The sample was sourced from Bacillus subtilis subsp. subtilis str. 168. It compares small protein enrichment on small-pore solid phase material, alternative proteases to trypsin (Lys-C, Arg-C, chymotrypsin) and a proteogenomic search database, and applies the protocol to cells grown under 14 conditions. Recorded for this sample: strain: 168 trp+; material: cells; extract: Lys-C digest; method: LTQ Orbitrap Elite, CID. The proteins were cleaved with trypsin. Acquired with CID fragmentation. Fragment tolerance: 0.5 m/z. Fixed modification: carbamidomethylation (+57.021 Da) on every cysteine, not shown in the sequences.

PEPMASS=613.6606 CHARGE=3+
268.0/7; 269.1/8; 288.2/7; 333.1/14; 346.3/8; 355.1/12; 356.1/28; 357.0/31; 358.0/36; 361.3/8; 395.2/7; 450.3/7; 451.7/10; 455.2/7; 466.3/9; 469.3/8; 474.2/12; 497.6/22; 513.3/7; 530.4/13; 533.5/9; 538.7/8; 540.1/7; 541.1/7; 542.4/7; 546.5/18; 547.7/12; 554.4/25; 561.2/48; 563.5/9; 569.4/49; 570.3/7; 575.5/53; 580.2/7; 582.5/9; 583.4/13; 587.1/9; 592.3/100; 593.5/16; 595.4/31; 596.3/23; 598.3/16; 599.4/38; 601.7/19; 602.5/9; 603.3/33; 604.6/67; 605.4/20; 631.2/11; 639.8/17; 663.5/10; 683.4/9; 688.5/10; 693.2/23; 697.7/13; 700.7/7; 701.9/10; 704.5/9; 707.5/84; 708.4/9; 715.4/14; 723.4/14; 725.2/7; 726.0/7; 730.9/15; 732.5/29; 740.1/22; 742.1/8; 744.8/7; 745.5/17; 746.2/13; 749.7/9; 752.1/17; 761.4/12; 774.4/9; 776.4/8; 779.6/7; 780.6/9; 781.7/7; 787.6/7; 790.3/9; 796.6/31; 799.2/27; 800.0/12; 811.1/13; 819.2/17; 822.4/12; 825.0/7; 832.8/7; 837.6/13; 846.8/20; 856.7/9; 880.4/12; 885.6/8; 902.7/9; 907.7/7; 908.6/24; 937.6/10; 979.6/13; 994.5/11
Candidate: DPRFEEYGLK(+43.01)SLLTK (90%)
Elemental formula: C83H131N21O26; Calculated monoisotopic mass: 1837.9574 Da; Error: +1.4 ppm; Species: Bacillus subtilis; Measured neutral mass: 1837.960 Da; Stretches of unproven order: P2-E6
Peak annotations: 575.5 is y14³⁺, 561.2 is y5, 796.6 is b13²⁺, 732.5 is y6, 554.4 is b9²⁺, 740.1 is b12²⁺, 846.8 is b14²⁺, 639.8 is b10²⁺, 474.2 is y4, 994.5 is b8, 451.7 is y8²⁺, 902.7 is y8, 774.4 is b6, 533.5 is y9²⁺, 683.4 is b11²⁺, 469.3 is b7²⁺, 361.3 is y3